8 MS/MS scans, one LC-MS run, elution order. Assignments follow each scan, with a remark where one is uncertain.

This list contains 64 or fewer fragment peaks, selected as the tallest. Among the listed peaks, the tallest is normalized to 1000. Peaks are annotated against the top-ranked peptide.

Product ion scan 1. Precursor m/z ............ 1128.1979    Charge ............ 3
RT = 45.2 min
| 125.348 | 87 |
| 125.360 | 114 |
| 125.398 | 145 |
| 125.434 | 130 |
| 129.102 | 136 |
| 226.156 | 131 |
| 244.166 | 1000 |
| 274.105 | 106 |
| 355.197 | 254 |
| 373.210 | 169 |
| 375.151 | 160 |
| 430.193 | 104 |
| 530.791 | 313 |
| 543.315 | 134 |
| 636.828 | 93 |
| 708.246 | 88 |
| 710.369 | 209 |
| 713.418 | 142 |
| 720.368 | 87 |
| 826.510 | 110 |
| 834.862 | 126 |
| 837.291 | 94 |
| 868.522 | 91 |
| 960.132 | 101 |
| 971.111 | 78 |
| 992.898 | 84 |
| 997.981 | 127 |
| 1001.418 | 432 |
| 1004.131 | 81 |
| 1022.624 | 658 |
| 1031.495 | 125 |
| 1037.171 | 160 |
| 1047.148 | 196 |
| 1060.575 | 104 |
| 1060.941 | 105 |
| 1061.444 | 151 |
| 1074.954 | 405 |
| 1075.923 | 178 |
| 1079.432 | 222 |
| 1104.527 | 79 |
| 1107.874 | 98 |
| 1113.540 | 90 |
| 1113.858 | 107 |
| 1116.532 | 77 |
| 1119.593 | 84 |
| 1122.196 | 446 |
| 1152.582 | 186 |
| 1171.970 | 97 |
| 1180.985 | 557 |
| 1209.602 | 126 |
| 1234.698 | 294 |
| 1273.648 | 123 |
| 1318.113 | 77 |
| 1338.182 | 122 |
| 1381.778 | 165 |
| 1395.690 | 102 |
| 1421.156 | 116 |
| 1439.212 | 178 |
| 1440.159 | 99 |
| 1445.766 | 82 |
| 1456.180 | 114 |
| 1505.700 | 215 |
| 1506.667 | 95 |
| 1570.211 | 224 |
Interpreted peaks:
y1-18	129.102
y2-18	226.156
y2	244.166
b3	274.105
y3-18	355.197
y3	373.210
b4	375.151
y5	543.315
b7	708.246
y7	713.418
y8	826.510
b15^2+	834.862
b8	837.291
b18-17^2+	992.898
y18^2+	997.981
b18^2+	1001.418
y10	1022.624
y28^3+	1037.171
b19^2+	1074.954
b10	1079.432
prec-18^3+	1122.196
y21^2+	1152.582
b21-18^2+	1171.970
b21^2+	1180.985
y22^2+	1209.602
y12	1234.698
y23^2+	1273.648
y24^2+	1338.182
y13	1381.778
y25^2+	1395.690
y26^2+	1439.212
b27^2+	1456.180
b28^2+	1505.700
b29^2+	1570.211
ID: TGDTMSDEKNPIVLESMDFPDPVIGIAVEPK + a calcium ion in place of two protons (+37.947 Da) (site open) [0.90]

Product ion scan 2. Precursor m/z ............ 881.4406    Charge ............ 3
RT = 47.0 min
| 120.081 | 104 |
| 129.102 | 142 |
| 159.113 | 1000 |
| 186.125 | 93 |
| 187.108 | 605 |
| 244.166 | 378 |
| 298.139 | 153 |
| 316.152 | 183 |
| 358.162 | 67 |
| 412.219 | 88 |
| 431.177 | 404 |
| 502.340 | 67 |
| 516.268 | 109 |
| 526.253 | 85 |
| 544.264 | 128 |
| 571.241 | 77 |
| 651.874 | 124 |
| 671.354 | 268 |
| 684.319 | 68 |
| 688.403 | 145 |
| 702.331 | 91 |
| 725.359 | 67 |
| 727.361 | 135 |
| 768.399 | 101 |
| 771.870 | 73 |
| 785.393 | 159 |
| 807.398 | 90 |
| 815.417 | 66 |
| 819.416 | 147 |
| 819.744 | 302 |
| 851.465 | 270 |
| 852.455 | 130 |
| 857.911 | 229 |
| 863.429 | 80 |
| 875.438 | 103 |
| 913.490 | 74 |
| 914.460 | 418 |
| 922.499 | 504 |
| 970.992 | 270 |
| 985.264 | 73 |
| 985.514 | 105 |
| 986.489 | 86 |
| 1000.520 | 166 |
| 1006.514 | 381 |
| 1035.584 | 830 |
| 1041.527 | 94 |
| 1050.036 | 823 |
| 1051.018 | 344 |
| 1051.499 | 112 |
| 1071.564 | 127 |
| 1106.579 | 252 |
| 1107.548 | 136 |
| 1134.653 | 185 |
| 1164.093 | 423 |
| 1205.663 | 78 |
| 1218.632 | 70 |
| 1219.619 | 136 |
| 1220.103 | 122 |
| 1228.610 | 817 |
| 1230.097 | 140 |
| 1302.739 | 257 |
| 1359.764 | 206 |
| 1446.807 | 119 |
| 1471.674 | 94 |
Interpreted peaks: no assignments
ID: unassigned

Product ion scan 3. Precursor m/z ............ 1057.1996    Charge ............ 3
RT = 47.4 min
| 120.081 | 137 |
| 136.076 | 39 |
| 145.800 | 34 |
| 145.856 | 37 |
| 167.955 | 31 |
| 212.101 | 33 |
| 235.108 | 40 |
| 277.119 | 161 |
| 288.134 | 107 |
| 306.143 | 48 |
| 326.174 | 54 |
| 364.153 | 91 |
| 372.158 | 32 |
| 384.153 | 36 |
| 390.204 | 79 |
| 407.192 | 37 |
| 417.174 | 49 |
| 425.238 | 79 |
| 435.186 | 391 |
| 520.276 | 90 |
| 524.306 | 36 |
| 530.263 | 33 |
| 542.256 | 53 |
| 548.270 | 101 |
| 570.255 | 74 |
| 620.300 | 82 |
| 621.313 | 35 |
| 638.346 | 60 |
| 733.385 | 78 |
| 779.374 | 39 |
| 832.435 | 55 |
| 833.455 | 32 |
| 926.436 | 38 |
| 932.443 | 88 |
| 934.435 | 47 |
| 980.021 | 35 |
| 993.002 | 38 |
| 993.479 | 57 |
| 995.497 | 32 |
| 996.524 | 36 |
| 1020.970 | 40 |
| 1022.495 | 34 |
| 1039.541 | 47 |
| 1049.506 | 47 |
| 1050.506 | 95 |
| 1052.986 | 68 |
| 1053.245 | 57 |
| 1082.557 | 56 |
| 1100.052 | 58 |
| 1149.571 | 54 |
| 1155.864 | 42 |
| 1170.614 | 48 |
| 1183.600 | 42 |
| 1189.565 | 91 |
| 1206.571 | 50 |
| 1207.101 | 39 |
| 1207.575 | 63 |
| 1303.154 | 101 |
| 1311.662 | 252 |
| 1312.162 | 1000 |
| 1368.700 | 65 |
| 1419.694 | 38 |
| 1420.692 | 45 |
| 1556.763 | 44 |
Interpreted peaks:
F immonium	120.081
Y immonium	136.076
b3-18	288.134
b3	306.143
internal PID	326.174
internal SFE	364.153
internal FEI	390.204
a4	407.192
b4-18	417.174
internal PIDV	425.238
b4	435.186
a5	520.276
internal PIDVV	524.306
b5-18	530.263
b5	548.270
y6	620.300
y7	733.385
y19^2+	993.002
y9	995.497
y10	1082.557
y11	1183.600
y23^2+	1206.571
y25-17^2+	1303.154
y25^2+	1311.662
ID: ASFEIPIDVVNPNPVTAEATSYVLNANSSK with a sodium ion in place of a proton (+21.982 Da) (unlocalised) [0.40]

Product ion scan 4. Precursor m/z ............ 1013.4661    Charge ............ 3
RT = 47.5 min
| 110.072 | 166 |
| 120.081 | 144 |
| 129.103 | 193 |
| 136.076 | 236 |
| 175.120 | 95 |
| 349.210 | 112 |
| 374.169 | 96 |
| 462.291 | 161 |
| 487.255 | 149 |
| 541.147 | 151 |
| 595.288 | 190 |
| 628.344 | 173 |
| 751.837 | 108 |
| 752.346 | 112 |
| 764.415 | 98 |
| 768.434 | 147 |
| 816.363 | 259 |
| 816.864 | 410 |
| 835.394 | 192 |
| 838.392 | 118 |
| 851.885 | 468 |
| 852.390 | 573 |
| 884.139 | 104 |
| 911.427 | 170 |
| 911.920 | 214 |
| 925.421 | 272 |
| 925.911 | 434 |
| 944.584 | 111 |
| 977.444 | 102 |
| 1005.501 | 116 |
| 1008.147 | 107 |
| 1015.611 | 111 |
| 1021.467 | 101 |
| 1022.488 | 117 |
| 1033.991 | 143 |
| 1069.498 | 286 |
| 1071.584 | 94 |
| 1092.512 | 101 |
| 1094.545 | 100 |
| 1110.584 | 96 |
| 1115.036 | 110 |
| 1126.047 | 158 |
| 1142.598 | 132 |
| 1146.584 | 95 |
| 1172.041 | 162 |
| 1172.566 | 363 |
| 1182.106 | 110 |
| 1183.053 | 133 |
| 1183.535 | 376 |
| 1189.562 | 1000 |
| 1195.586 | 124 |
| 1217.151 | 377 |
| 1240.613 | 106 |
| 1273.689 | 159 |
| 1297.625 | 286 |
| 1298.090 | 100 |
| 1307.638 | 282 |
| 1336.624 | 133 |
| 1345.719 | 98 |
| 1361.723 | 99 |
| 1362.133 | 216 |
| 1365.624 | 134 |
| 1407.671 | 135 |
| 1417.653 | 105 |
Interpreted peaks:
H immonium	110.072
F immonium	120.081
y1	175.120
y11^2+	595.288
b14^2+	751.837
b15^2+	816.363
b15^2+ 13C	816.864
y8	835.394
b16^2+	851.885
b16^2+ 13C	852.390
b17^2+	925.421
y9	1021.467
y19^2+	1022.488
y10	1092.512
y22^2+	1172.041
y11	1189.562
y12	1336.624
b13	1365.624
y13	1407.671
ID: STQEDIDLALDAAHEAFPAWSNASATER + a sodium ion in place of a proton (+21.982 Da) (site open) [0.40]

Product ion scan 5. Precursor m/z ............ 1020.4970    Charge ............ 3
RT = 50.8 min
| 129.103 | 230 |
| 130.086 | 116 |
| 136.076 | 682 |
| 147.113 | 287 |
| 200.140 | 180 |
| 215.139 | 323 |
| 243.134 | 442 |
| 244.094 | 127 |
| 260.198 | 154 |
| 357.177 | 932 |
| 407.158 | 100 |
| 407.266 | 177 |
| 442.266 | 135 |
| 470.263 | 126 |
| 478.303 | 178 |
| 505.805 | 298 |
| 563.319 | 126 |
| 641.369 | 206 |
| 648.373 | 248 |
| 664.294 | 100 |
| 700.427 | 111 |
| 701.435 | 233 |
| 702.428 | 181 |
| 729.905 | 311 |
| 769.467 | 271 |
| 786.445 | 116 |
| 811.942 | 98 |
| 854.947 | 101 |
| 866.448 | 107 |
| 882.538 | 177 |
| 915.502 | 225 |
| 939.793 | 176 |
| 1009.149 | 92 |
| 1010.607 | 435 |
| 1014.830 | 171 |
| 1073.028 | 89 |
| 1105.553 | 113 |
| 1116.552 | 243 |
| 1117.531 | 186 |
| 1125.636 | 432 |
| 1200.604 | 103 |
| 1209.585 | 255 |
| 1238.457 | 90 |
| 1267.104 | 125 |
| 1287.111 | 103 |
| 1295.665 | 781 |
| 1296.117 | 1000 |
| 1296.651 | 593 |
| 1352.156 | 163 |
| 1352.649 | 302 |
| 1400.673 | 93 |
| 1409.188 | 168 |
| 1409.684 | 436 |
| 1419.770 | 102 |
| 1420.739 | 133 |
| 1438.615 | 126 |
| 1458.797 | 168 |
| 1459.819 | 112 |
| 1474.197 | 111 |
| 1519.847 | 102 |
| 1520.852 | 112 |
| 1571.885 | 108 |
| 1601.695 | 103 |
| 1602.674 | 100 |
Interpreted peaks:
y1-18	129.103
y1-17	130.086
Y immonium	136.076
y1	147.113
a2	215.139
b2	243.134
internal EN	244.094
y2	260.198
b3	357.177
y3	407.266
a4	442.266
b4	470.263
y4	478.303
y9^2+	505.805
y10^2+	563.319
y5	641.369
y12^2+	648.373
y13^2+	729.905
y6	769.467
y15^2+	854.947
y7	882.538
y9	1010.607
prec-17^3+	1014.830
y19^2+	1073.028
y20^2+	1116.552
y10	1125.636
y21^2+	1209.585
y22^2+	1267.104
y23-17^2+	1287.111
y24^2+	1352.156
y24^2+ 13C	1352.649
y25-17^2+	1400.673
y25^2+	1409.188
y25^2+ 13C	1409.684
b13	1438.615
y13	1458.797
b14	1601.695
ID: IENLGDWSADDLSYYGLDGAIKYAFLK, carrying a sodium ion in place of a proton (+21.982 Da) at an undetermined site [0.90]

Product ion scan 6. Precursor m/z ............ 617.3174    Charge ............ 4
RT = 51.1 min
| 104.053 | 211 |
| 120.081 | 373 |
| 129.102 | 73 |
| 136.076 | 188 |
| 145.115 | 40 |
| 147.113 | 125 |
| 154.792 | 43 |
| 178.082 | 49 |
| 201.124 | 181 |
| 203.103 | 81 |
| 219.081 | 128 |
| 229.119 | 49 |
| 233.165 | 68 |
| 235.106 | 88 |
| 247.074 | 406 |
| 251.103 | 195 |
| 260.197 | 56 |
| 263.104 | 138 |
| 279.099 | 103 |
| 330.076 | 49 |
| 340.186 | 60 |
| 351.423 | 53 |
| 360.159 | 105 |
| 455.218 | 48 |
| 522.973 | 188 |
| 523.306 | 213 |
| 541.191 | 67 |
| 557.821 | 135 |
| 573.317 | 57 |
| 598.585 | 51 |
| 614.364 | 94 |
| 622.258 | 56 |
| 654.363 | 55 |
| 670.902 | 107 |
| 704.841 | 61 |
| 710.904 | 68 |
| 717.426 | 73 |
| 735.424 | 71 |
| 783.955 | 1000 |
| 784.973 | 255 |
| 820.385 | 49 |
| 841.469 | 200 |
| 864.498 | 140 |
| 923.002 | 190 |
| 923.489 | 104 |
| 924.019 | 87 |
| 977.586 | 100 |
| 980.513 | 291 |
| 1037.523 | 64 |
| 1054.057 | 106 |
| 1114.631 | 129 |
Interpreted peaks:
M immonium	104.053
F immonium	120.081
y1-18	129.102
Y immonium	136.076
y1	147.113
internal DI-28	201.124
a2	219.081
internal DI	229.119
internal FS	235.106
b2	247.074
internal DY-28	251.103
y2	260.197
internal FD	263.104
internal DY	279.099
internal PEI	340.186
b3	360.159
y13^3+	522.973
y13^3+ 13C	523.306
internal FDYD	541.191
y9^2+	557.821
y10^2+	614.364
b5	622.258
y11^2+	670.902
y6	717.426
y12^2+	735.424
y13^2+	783.955
y14^2+	841.469
y7	864.498
y15^2+	923.002
y8	977.586
y16^2+	980.513
y17^2+	1054.057
y9	1114.631
ID: MDIFDYDPEILHIFSRDVLK [0.99]

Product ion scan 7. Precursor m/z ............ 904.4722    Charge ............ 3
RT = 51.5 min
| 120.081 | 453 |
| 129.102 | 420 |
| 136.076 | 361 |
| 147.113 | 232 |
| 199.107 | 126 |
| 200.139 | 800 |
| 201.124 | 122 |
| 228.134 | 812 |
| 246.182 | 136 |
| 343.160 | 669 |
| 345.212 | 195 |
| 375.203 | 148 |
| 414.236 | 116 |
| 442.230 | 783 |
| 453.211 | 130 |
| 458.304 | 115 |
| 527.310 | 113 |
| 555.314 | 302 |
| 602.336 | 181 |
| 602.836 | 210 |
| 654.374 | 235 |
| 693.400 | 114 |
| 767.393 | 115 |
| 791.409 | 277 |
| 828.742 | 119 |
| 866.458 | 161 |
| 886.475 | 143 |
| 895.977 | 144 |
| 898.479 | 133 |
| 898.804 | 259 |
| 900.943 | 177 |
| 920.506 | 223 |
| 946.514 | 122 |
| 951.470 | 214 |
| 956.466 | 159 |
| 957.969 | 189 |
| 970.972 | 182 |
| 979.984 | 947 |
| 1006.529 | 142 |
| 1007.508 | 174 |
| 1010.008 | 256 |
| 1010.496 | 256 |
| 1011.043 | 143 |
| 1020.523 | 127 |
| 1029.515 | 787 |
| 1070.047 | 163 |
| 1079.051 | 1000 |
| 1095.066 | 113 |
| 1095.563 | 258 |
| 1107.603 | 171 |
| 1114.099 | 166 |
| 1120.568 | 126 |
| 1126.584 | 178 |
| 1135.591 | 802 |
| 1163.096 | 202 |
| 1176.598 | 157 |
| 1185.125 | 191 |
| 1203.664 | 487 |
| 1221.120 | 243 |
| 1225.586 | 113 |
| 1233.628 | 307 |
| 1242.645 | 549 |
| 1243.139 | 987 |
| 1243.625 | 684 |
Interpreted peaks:
y1-18	129.102
Y immonium	136.076
y1	147.113
a2	200.139
b2	228.134
y2	246.182
b3	343.160
a4	414.236
b4	442.230
b5	555.314
y6	693.400
y27^3+	866.458
prec-17^3+	898.804
y19^2+	900.943
y20^2+	951.470
y21-18^2+	970.972
y21^2+	979.984
y22^2+	1029.515
y23-18^2+	1070.047
y23^2+	1079.051
y24-18^2+	1126.584
y24^2+	1135.591
y25-17^2+	1176.598
y25^2+	1185.125
y26-18^2+	1233.628
y26^2+	1242.645
y26^2+ 13C	1243.139
ID: NIDVIVVGTGLAGGSAAATLAELGYNVK, carrying a calcium ion in place of two protons (+37.947 Da) at an undetermined site [0.40]

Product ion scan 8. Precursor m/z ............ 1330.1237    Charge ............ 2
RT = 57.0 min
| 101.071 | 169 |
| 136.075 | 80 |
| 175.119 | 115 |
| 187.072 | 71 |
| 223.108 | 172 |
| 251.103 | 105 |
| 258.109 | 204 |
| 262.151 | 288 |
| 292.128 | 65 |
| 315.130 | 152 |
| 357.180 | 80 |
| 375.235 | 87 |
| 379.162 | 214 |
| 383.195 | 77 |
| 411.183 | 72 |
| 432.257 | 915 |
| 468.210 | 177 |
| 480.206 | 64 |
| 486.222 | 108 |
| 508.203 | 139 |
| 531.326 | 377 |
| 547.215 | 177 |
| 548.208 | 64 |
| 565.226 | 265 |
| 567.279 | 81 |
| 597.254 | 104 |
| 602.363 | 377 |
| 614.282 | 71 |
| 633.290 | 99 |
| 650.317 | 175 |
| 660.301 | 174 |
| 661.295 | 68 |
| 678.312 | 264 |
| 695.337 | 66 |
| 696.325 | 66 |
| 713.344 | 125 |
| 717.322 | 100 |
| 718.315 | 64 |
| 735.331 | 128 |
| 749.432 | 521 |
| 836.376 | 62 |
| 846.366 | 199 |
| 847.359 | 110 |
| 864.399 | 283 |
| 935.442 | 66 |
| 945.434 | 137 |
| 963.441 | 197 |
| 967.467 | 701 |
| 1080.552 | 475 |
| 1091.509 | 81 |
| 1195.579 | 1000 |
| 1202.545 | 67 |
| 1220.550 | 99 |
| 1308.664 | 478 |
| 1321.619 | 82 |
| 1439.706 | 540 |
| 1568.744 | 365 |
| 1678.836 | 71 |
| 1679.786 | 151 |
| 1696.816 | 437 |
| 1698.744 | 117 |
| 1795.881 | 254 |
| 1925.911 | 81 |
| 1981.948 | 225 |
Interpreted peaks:
Q immonium	101.071
Y immonium	136.075
y1	175.119
internal EG	187.072
a2	223.108
b2	251.103
internal QE	258.109
y2	262.151
internal YQ	292.128
internal QEG	315.130
internal EVQ	357.180
y3	375.235
b3	379.162
y4	432.257
a4	480.206
internal EVQE	486.222
b4	508.203
y5	531.326
b5-18	547.215
b5	565.226
y6	602.363
a6	650.317
b6-18	660.301
b6	678.312
b7-18	717.322
b7	735.331
y7	749.432
b8-18	846.366
a9	935.442
b9-18	945.434
b9	963.441
y9	967.467
y10	1080.552
b10	1091.509
y11	1195.579
b11-18	1202.545
b11	1220.550
y12	1308.664
prec-17^2+	1321.619
y13	1439.706
y14	1568.744
y15-17	1679.786
y15	1696.816
y16	1795.881
y18	1981.948
ID: SYQEGLGEVQEMIDICDFAVGLSR [0.90]

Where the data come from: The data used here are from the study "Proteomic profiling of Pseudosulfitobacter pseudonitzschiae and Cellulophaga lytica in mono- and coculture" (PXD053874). Species listed for the study: Cellulophaga lytica and Pseudosulfitobacter pseudonitzschiae. Sample conditions: material: cells from agar colonies; medium: RMAR agar (1.2% agar). Proteins were proteolysed with trypsin. Instrument: Orbitrap Exploris 480 (fragmentation by HCD).